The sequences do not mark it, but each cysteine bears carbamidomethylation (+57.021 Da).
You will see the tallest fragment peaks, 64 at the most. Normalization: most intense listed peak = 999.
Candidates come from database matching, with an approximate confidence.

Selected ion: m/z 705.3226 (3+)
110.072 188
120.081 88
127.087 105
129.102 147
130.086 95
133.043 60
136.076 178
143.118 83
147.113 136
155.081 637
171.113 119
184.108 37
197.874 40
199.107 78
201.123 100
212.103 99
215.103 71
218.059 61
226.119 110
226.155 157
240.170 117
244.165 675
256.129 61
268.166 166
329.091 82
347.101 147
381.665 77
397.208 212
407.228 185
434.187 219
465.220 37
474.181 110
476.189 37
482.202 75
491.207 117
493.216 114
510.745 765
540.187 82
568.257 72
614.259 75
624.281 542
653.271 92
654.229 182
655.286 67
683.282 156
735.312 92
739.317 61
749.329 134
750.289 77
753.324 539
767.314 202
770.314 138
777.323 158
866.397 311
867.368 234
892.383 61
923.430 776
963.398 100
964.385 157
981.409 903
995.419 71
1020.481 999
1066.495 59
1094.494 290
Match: N(+0.98)PSGHCLVDLPGLEGCYPK
Assignment confidence: 0.60
Other candidates: none of these, probability 0.40
Assigned peaks: {"y(1)": 147.113, "y(2)": 244.165, "y(3)": 407.228, "y(5)": 624.281, "y(6)": 753.324, "y(8)": 923.430, "y(9)": 1020.481, "y(9)^2": 510.745, "b(6)": 654.229, "b(7)": 767.314, "b(9)": 981.409, "b(9)^2": 491.207, "b(10)": 1094.494, "y(1)-H2O": 129.102, "y(1)-NH3": 130.086, "y(2)-H2O": 226.155, "y(6)-H2O": 735.312, "b(5)-H2O": 476.189, "b(7)-NH3": 750.289, "b(9)-H2O": 963.398, "b(9)-NH3": 964.385, "b(9)-H2O^2": 482.202, "a(7)": 739.317, "a(10)": 1066.495, "int PG-CO": 127.087, "int GL-CO": 143.118, "int PG": 155.081, "int GL": 171.113, "int VD": 215.103, "int GC": 218.059, "int LPG": 268.166, "int EGC-H2O": 329.091, "int EGC": 347.101, "int PGLE": 397.208, "int PGLEGC": 614.259, "immonium H": 110.072, "immonium C(cam)": 133.043, "immonium Y": 136.076}

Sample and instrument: Source organism: Homo sapiens. The study asks whether elexacaftor/tezacaftor/ivacaftor (ETI) modulator therapy shifts the cystic fibrosis sputum proteome toward health. Sputum from people with cystic fibrosis was sampled before and after starting ETI and compared with sputum from healthy volunteers and with repeat samples from patients not eligible for ETI, using label-free proteomics. Conditions of this sample: material: sputum. Proteins were subjected to digestion with trypsin. For these measurements the instrument was Q Exactive HF.